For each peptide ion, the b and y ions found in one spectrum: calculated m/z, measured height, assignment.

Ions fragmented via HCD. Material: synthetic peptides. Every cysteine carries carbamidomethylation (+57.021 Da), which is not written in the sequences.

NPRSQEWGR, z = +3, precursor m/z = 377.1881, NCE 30
175.1190	42	y_1
232.1404	84	y_2
418.2197	100	y_3
455.2361	3	b_4
459.7307	10	y_7²⁺
508.2570	78	y_8²⁺
547.2623	25	y_4
583.2947	4	b_5
762.3529	13	y_6

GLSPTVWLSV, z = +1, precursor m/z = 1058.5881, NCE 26
258.1448	4	b_3
504.2816	21	y_4
555.3137	63	b_6
603.3501	6	y_5
741.3930	75	b_7
801.4505	49	y_7
854.4771	100	b_8
888.4825	16	y_8
941.5091	34	b_9

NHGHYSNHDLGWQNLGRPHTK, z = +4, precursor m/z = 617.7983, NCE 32
147.1128	58	y_1
248.1605	30	y_2
252.1091	100	b_2
309.1306	23	b_3
531.7104	58	b_9²⁺
616.7632	24	b_11²⁺
647.3442	45	y_11²⁺
695.3947	64	y_6
703.8862	54	y_12²⁺
709.8029	19	b_12²⁺
739.6948	36	y_19³⁺
761.3997	38	y_13²⁺
773.8322	19	b_13²⁺
829.9291	21	y_14²⁺
922.5217	48	y_8

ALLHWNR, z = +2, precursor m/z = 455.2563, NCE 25
175.1190	7	y_1
185.1284	44	b_2
289.1619	11	y_2
298.2125	6	b_3
306.6537	97	y_4²⁺
363.1957	100	y_5²⁺
419.7378	27	y_6²⁺
435.2714	13	b_4
475.2412	78	y_3
612.3001	99	y_4
621.3508	3	b_5
725.3842	62	y_5
735.3937	3	b_6
838.4683	2	y_6

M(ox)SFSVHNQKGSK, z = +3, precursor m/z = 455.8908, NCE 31
147.1128	33	y_1
234.1448	10	y_2
235.0747	18	b_2
291.1663	34	y_3
331.1850	12	y_6²⁺
382.1431	5	b_3
399.7145	86	y_7²⁺
419.2613	15	y_4
449.2487	38	y_8²⁺
492.7647	100	y_9²⁺
538.2531	8	b_9²⁺
547.3198	10	y_5
566.2989	68	y_10²⁺
609.8149	66	y_11²⁺
661.3628	48	y_6
798.4217	33	y_7
897.4901	4	y_8
984.5221	7	y_9

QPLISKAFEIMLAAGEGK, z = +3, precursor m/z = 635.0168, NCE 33
147.1128	8	y_1
204.1343	37	y_2
226.1186	1	b_2
323.1819	1	y_7²⁺
333.1768	8	y_3
339.2027	2	b_3
388.7022	2	y_8²⁺
390.1983	41	y_4
461.2354	56	y_5
532.2725	100	y_6
539.3188	3	b_5
645.3566	82	y_7
682.8658	2	y_13²⁺
726.3818	6	y_14²⁺
776.3971	68	y_8
782.9238	2	y_15²⁺
839.4658	3	y_16²⁺
887.9922	1	y_17²⁺
889.4811	23	y_9
1018.5237	9	y_10
1165.5922	5	y_11
1236.6293	4	y_12

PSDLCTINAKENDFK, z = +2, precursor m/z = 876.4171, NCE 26
147.1128	19	y_1
294.1812	100	y_2
300.1190	58	b_3
413.2031	36	b_4
523.2511	17	y_4
573.2337	30	b_5
652.2937	27	y_5
670.3192	10	y_11²⁺
674.2814	23	b_6
726.8612	43	y_12²⁺
729.8301	20	b_13²⁺
780.3887	19	y_6
784.3747	64	y_13²⁺
787.3655	19	b_7
827.8907	39	y_14²⁺
851.4258	25	y_7
901.4084	16	b_8
965.4687	86	y_8
972.4455	13	b_9
1078.5527	38	y_9
1100.5405	12	b_10
1179.6005	50	y_10
1229.5830	17	b_11
1339.6311	69	y_11
1452.7151	13	y_12
1458.6530	84	b_13

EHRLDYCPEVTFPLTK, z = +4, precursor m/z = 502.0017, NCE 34
147.1128	71	y_1
229.6523	23	y_4²⁺
248.1605	37	y_2
326.1641	13	b_5²⁺
361.2445	13	y_3
407.6957	7	b_6²⁺
458.2973	100	y_4
487.7111	70	b_7²⁺
536.2375	8	b_8²⁺
600.7587	34	b_9²⁺
605.3657	32	y_5
651.3209	13	b_5
706.4134	38	y_6
805.4818	39	y_7
814.3842	16	b_6
974.4149	34	b_7
1200.5103	10	b_9

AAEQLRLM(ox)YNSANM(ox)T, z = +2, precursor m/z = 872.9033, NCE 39
120.0655	3	y_1
143.0815	74	b_2
267.1009	71	y_2
272.1241	37	b_3
381.1439	31	y_3
400.1827	39	b_4
465.2473	7	b_8²⁺
513.2667	27	b_5
647.3165	5	b_11²⁺
669.3679	100	b_6
782.4519	34	b_7
929.4873	38	b_8
1092.5507	12	b_9
1206.5936	13	b_10
1293.6256	7	b_11
1364.6627	6	b_12
1478.7057	3	b_13

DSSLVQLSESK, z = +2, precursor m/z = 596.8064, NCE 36
147.1128	11	y_1
203.0663	25	b_2
234.1448	62	y_2
290.0983	33	b_3
346.1847	2	y_6²⁺
363.1874	18	y_3
395.7189	2	y_7²⁺
403.1823	16	b_4
450.2195	78	y_4
502.2508	4	b_5
563.3035	66	y_5
691.3621	69	y_6
790.4305	100	y_7
903.5146	22	y_8
990.5466	20	y_9

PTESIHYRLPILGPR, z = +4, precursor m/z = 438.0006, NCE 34
165.1002	2	y_3²⁺
175.1190	39	y_1
199.1077	12	b_2
221.6423	3	y_4²⁺
272.1717	13	y_2
326.7107	5	y_6²⁺
328.1503	8	b_3
328.8348	9	b_8³⁺
329.1932	69	y_3
333.1663	3	b_6²⁺
366.5294	25	b_9³⁺
383.2527	2	y_7²⁺
398.8804	24	b_10³⁺
407.9120	34	y_10³⁺
415.1823	13	b_4
436.5751	2	b_11³⁺
442.2773	100	y_4
445.6067	2	y_11³⁺
461.3033	12	y_8²⁺
474.6174	9	y_12³⁺
492.7485	32	b_8²⁺
517.6316	7	y_13³⁺
528.2664	4	b_5
542.8349	79	y_9²⁺
549.2905	38	b_9²⁺
551.3141	22	y_14³⁺
555.3613	8	y_5
597.8170	15	b_10²⁺
611.3644	63	y_10²⁺
652.4141	15	y_6
654.3589	9	b_11²⁺
667.9064	13	y_11²⁺
711.4224	74	y_12²⁺
765.4981	4	y_7
775.9437	15	y_13²⁺

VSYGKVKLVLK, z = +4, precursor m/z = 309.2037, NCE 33
147.1128	100	y_1
187.1077	3	b_2
260.1969	64	y_2
359.2653	27	y_3
442.8182	24	y_8²⁺
472.3493	27	y_4
524.3499	7	y_9²⁺
535.2875	7	b_5
600.4443	29	y_5
699.5127	29	y_6
884.6292	5	y_8

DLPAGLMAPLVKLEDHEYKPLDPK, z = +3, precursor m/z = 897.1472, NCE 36
147.1128	11	y_1
229.1183	8	b_2
244.1656	100	y_2
326.1711	15	b_3
359.1925	4	y_3
397.2082	2	b_4
454.2296	5	b_5
563.7982	2	y_9²⁺
567.3137	3	b_6
569.3293	20	y_5
697.4243	3	y_6
742.3750	1	y_12²⁺
769.3913	1	b_8
806.4225	2	y_13²⁺
855.9567	2	y_14²⁺
860.4876	3	y_7
912.4987	1	y_15²⁺
961.0251	10	y_16²⁺
989.5302	2	y_8
996.5436	5	y_17²⁺
1061.0560	4	b_19²⁺
1062.0640	7	y_18²⁺
1109.5825	9	b_20²⁺
1118.6060	2	y_19²⁺
1126.5891	4	y_9
1147.1167	5	y_20²⁺
1182.6353	3	y_21²⁺
1231.1616	1	y_22²⁺
1241.6161	2	y_10
1483.7427	1	y_12

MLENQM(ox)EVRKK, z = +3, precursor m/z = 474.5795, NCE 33
147.1128	20	y_1
245.1318	22	b_2
265.6923	1	y_4²⁺
275.2078	7	y_2
403.7313	4	y_6²⁺
431.3089	27	y_3
467.7606	12	y_7²⁺
524.7820	51	y_8²⁺
530.3773	32	y_4
589.3033	100	y_9²⁺
645.8453	91	y_10²⁺
659.4199	35	y_5
806.4553	24	y_6
934.5139	9	y_7
1048.5568	7	y_8